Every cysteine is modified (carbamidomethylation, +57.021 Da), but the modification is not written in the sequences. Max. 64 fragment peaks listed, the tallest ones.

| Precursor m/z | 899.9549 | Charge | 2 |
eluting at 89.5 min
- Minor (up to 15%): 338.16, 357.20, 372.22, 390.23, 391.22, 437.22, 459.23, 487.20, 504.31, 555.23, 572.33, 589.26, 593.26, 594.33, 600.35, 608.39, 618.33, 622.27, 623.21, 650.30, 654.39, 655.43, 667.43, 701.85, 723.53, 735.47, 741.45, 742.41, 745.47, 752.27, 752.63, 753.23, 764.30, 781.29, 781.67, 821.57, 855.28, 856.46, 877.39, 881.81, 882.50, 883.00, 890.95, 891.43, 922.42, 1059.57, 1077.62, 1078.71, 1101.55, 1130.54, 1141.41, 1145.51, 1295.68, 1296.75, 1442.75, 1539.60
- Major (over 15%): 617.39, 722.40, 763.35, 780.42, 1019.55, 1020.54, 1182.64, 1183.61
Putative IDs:
1. LNEFIYPTVNNGVYR 99%
Molecular formula: C83H123N21O24
Precursor mass error: -5.4 ppm
Matched intensity: 79%
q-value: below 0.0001
Protein match: GST C-terminal domain-containing protein (AB1Y20_000198, A0AB34K7T5)
Organism: Prymnesium parvum
Order taken from the database: L1-E3, N11-G12, Y14-R15
Interpreted peaks:
1019.55	y9
1182.64	y10
1020.54	y9 isotope
780.42	b6
1183.61	y10 isotope
763.35	b6-NH3
617.39	b5
722.40	y6
1295.68	y11
504.31	b4
781.29	b6 isotope
487.20	b4-NH3
600.35	b5-NH3
1296.75	y11 isotope
1077.62	b9
890.95	parent-H2O++
764.30	b6-NH3 isotope
618.33	b5 isotope
1442.75	y12
437.22	y3
1059.57	b9-H2O
1078.71	b9 isotope
608.39	y5
877.39	b7
922.42	y8
357.20	b3
821.57	y7
723.53	y6 isotope
338.16	y2

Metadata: Sample: Prymnesium parvum. Lyophilized cells lysed in urea/SDS buffer, sonicated, reduced (DTT), alkylated (IAA), trypsin digested; nanoLC C18 (150 mm) 183-min gradient, Orbitrap Fusion positive mode, data-dependent HCD with ion-trap MS2. Sample details: strain: 12B1; material: lyophilized cell pellet; extract: tryptic peptides (urea/SDS lysate). Proteolysis: trypsin. These are CID spectra acquired on Orbitrap Fusion. Fragment m/z values are accurate only to about 0.5.